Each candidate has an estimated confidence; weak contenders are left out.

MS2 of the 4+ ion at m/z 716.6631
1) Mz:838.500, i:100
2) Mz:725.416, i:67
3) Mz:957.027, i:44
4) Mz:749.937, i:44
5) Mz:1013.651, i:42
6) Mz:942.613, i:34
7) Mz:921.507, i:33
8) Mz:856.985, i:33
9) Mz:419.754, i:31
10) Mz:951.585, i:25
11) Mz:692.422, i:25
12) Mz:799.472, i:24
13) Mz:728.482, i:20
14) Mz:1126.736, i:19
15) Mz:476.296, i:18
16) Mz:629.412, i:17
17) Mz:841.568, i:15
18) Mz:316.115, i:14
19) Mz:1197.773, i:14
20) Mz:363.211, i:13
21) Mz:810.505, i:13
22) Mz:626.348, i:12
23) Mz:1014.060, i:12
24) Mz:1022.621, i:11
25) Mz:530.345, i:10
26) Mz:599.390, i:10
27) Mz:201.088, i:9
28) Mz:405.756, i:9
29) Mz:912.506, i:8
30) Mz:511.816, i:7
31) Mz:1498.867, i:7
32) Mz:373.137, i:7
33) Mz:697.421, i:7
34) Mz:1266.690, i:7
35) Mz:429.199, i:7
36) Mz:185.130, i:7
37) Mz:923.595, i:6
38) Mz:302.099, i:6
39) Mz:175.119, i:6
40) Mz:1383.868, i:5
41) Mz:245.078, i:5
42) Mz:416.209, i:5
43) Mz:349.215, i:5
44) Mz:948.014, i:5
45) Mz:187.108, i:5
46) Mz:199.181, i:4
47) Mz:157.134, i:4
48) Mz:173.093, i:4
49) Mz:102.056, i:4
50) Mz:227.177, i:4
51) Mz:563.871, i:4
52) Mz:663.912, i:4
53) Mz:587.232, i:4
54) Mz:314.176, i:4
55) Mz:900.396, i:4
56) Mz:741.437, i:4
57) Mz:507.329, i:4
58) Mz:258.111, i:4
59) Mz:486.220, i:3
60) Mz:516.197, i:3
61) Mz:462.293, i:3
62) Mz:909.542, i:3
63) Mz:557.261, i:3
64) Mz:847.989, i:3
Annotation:
  102.056 Imm-E
  157.134 IA-CO internal
  173.093 AT internal
  175.119 y1
  185.130 IA internal
  199.181 II-CO internal
  201.088 AE internal
  227.177 II internal
  245.078 ED internal
  258.111 GEA internal
  302.099 DGE internal
  316.115 AED internal
  363.211 b6^2
  373.137 DGEA internal
  416.209 b3
  419.754 b7^2
  429.199 IAED internal
  476.296 b8^2
  507.329 y9^2
  511.816 b9^2
  530.345 y4
  563.871 y10^2
  599.390 y11^2
  626.348 b5
  629.412 y5
  663.912 y12^2
  692.422 y13^2
  697.421 a6
  725.416 b6
  728.482 y6
  749.937 y14^2
  799.472 y15^2
  810.505 a7
  838.500 b7
  841.568 y7
  856.985 y16^2
  912.506 y17-H2O^2
  921.507 y17^2
  923.595 a8
  942.613 y8
  948.014 y18-H2O^2
  951.585 b8
  957.027 y18^2
  1013.651 y9
  1022.621 b9
  1126.736 y10
  1197.773 y11
  1266.690 b11
  1498.867 y14
ID: MQRPLVIIAEDVDGEALATLVVNKLR (0.99)
Molecular formula: C126H219N35O38S | Calculated monoisotopic mass: 2862.6001 Da | Mass error: +8.1 ppm | Bonds covered: 20 of 25 | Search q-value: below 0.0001 | From protein: Chaperonin GroEL (groEL, Q72AL6) | Taxon: Nitratidesulfovibrio vulgaris | Stretches of unproven order: M1-R3, P4-L5, N23-L25

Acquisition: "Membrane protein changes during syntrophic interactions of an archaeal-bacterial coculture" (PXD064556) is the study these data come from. Organisms in this study: Nitratidesulfovibrio vulgaris str. Hildenborough and Methanococcus maripaludis S2. Experimental condition: material: whole cells; medium: CCMA medium, anaerobic, 37 °C; time: stationary phase. Enzymatic digestion was performed using trypsin. How were the spectra acquired? On Orbitrap Exploris 480, using HCD.